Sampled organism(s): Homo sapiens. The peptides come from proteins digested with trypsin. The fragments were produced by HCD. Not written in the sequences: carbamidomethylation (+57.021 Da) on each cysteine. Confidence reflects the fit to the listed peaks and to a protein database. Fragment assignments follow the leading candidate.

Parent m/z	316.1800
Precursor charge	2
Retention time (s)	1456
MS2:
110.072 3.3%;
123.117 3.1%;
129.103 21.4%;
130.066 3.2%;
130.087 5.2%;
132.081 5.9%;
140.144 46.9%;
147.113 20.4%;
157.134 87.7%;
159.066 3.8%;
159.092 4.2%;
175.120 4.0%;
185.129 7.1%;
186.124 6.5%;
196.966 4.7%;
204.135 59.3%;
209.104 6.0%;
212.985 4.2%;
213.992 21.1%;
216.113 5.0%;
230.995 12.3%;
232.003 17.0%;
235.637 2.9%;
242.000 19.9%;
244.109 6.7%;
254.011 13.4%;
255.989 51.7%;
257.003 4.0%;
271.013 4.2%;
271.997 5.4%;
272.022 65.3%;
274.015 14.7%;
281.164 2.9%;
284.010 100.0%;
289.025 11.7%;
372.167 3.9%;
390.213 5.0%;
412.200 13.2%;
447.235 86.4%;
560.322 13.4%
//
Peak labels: 129.103 is y1-H2O; 130.087 is y1-NH3; 147.113 is y1; 157.134 is a2; 159.092 is imm W; 185.129 is b2; 186.124 is y2-H2O; 204.135 is y2; 390.213 is y3; 447.235 is y4; 560.322 is y5
Sequence: AIGWGK
Posterior probability: 90%
Elemental formula: C30H46N8O7 | Theoretical neutral mass: 630.3489 Da | Precursor mass error: -5.5 ppm | Backbone bonds with an ion: 5 of 5 | From protein: Metaxin-2 (MTX2, O75431) | Protein positions: 171-176 | Taxon: Homo sapiens | Precursor neutral mass: 630.345 Da